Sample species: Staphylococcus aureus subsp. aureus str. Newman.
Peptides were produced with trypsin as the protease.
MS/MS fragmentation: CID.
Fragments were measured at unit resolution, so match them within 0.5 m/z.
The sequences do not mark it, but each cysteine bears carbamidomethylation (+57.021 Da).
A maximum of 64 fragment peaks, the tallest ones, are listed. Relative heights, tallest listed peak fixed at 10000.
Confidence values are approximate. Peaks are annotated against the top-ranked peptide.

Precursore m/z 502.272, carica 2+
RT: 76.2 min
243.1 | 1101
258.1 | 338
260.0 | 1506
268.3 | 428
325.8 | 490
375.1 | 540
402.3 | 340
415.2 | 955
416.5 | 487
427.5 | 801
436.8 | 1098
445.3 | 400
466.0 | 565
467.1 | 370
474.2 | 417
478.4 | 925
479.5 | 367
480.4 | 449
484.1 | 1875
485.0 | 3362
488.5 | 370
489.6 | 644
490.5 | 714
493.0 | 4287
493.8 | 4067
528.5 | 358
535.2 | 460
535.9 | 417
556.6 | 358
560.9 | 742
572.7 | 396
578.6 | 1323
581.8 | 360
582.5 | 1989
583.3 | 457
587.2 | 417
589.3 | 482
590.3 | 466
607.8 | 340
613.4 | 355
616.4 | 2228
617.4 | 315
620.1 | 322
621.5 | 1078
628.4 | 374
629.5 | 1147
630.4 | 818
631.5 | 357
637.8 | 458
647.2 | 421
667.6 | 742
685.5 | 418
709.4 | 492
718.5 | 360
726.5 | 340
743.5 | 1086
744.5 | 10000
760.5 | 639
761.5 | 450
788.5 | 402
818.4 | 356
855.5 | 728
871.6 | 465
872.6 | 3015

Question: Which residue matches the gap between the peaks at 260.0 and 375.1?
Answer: That is a gap of 115.1, so it matches aspartate (D) (residue mass 115.0).

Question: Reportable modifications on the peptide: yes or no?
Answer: Yes, it is modified: a heavy SILAC label on K8.

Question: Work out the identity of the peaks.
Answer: 268.3 = y2 +LK(+8), 415.2 = y3 +F, 629.5 = y5 +TI, 744.5 = y6 +D, 872.6 = y7 +Q, 436.8 = y7++, 260.0 = b2 +MQ, 375.1 = b3 +D, 589.3 = b5 +TI, 726.5 = y6-H2O, 855.5 = y7-NH3, 243.1 = b2-NH3, 493.0 = prec-H2O++

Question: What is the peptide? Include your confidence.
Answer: MQDTIFLK(+8) (secure)

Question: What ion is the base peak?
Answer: It is y6 at m/z 744.5: the last 6 residues (DTIFLK), charge 1+.

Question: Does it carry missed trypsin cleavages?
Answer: No site was missed.

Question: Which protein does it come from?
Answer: Dihydroneopterin aldolase (folB, P56740), residues 1 to 8.

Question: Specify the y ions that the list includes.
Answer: y2, y3, y5, y6 and y7.